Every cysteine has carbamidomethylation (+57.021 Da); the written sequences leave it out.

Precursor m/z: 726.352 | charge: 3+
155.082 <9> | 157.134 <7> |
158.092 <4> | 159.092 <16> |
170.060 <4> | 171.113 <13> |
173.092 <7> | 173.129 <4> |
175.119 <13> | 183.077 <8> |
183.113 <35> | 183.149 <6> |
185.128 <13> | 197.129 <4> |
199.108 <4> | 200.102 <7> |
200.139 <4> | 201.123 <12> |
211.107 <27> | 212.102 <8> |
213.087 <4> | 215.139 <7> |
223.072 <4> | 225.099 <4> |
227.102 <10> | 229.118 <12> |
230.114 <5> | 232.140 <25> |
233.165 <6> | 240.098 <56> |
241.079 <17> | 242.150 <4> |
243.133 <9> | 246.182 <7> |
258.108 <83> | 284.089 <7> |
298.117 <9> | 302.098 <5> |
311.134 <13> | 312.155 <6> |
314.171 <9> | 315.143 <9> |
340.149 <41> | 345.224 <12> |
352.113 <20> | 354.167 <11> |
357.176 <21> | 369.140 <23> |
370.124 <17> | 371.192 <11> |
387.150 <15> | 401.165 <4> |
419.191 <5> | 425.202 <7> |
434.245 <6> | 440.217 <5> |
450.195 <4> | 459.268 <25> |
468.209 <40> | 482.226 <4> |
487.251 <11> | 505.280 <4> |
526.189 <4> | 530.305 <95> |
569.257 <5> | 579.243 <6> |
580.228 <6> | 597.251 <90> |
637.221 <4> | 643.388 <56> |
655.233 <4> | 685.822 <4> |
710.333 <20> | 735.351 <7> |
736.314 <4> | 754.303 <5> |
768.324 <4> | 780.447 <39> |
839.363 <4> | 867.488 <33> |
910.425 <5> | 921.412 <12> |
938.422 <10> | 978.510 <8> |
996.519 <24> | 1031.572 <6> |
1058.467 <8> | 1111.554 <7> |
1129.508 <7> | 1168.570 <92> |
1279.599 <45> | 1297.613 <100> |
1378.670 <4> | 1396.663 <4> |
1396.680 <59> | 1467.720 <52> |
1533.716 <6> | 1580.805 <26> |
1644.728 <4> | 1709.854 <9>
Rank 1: [Gln->pyro-Glu]-QVEQELAVEGDESHIANIGR
Estimated probability: 99%
Formula: C91H145N27O35
Source protein: F-actin-capping protein subunit beta (BJF96_g4697, A0A366NH43)
Location: 212-231
Taxon: Verticillium dahliae
Peak labels: [(175.119, "y1"), (232.140, "y2"), (345.224, "y3"), (459.268, "y4"), (530.305, "y5"), (643.388, "y6"), (780.447, "y7"), (434.245, "y8²⁺"), (996.519, "y9"), (1111.554, "y10"), (1168.570, "y11"), (1297.613, "y12"), (1396.680, "y13"), (1467.720, "y14"), (1580.805, "y15"), (1709.854, "y16"), (211.107, "b2"), (340.149, "b3"), (468.209, "b4"), (597.251, "b5"), (710.333, "b6"), (158.092, "y1-NH3"), (978.510, "y9-H2O"), (1279.599, "y12-H2O"), (1378.670, "y13-H2O"), (450.195, "b4-H2O"), (579.243, "b5-H2O"), (580.228, "b5-NH3"), (183.113, "a2"), (312.155, "a3"), (440.217, "a4"), (569.257, "a5"), (157.134, "int. LA-CO"), (171.113, "int. AV"), (185.128, "int. LA"), (201.123, "int. VE-CO"), (215.139, "int. EL-CO"), (225.099, "int. SH"), (229.118, "int. VE"), (230.114, "int. EQ-CO"), (240.098, "int. EQ-H2O"), (243.133, "int. EL"), (258.108, "int. EQ"), (284.089, "int. EGD-H2O"), (302.098, "int. EGD"), (314.171, "int. ELA"), (357.176, "int. VEQ"), (369.140, "int. EQE-H2O"), (371.192, "int. QEL"), (387.150, "int. EQE"), (401.165, "int. VEGD")]

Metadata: organism=Verticillium dahliae JR2. Sample conditions: strain: JR2; material: mycelium; medium: potato dextrose medium; time: 5 days growth; extract: GFP-Trap pull-down eluate. The sample was digested using trypsin. These spectra were measured on Q Exactive HF. Fragment m/z values are singly charged equivalents where a charge could be assigned, and as recorded otherwise.